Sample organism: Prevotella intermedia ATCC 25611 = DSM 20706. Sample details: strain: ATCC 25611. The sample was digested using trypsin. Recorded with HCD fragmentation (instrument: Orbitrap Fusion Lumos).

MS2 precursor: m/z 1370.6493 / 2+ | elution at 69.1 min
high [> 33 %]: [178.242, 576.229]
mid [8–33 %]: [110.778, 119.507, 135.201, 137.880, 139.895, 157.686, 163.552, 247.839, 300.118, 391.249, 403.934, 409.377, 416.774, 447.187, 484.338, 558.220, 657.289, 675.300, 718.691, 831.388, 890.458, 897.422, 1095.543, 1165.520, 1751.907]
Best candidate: [+42.0106]-EAGFEVVGMVASYTYGFPVAEEAFK
ID confidence: 40%
Neutral mass: 2739.284 Da
Assigned peaks: b5 (576.23) | y8 (890.46) | b8 (831.39) | b3 (300.12) | b6-H2O (657.29) | b5-H2O (558.22) | b6 (675.30) | b4 (447.19)